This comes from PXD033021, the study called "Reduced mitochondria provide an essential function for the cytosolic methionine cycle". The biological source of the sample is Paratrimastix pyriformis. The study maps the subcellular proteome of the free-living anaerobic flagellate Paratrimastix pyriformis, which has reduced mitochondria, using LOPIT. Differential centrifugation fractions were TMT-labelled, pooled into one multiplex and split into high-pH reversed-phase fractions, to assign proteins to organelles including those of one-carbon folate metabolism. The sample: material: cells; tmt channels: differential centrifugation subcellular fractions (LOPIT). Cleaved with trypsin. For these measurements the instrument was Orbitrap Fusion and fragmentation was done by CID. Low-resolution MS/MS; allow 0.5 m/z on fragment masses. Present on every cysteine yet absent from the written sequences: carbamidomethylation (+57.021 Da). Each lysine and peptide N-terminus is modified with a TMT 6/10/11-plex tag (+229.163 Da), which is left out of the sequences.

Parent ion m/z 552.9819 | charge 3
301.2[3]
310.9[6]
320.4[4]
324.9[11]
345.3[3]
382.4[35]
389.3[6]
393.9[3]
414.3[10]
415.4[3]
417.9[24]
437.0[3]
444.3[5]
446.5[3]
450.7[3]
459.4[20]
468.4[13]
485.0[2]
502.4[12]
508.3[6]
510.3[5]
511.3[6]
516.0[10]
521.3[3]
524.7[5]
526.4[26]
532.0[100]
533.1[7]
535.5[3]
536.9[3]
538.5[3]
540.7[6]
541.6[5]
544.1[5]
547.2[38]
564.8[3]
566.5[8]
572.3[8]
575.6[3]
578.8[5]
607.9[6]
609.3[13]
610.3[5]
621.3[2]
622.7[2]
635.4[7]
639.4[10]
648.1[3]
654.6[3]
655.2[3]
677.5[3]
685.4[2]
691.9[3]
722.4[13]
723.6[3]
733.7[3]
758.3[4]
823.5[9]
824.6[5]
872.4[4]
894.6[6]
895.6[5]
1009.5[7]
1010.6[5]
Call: ALPHDATLTYGLR (0.99)
Modifications: only the fixed ones
Molecular formula: C72[13C]4H122N19[15N]O21
Calculated mass: 1655.9198 Da
Intensity explained: 46%
Cleavages seen: 11 of 12
Taxon: Paratrimastix pyriformis
Residues the ladder does not order: L12-R13
Ion assignments:
301.2[3] b1
310.9[6] ?
320.4[4] ?
324.9[11] b4(2+)
345.3[3] y3
382.4[35] b5(2+)
389.3[6] ?
393.9[3] ?
414.3[10] b2
415.4[3] b2 iso1
417.9[24] b6(2+)
437.0[3] ?
444.3[5] ?
446.5[3] ?
450.7[3] ?
459.4[20] b7-H2O(2+)
468.4[13] b7(2+)
485.0[2] ?
502.4[12] ?
508.3[6] y4
510.3[5] ?
511.3[6] b3
516.0[10] b8-H2O(2+)
521.3[3] ?
524.7[5] ?
526.4[26] ?
532.0[100] ?
533.1[7] ?
535.5[3] ?
536.9[3] ?
538.5[3] ?
540.7[6] ?
541.6[5] ?
544.1[5] ?
547.2[38] prec-H2O(3+)
564.8[3] ?
566.5[8] b9-H2O(2+)
572.3[8] ?
575.6[3] ?
578.8[5] ?
607.9[6] ?
609.3[13] y5
610.3[5] y5 iso1
621.3[2] ?
622.7[2] ?
635.4[7] ?
639.4[10] ?
648.1[3] ?
654.6[3] ?
655.2[3] ?
677.5[3] ?
685.4[2] b11(2+)
691.9[3] ?
722.4[13] y6
723.6[3] y6 iso1
733.7[3] ?
758.3[4] ?
823.5[9] y7
824.6[5] y7 iso1
872.4[4] ?
894.6[6] y8
895.6[5] ?
1009.5[7] y9
1010.6[5] y9 iso1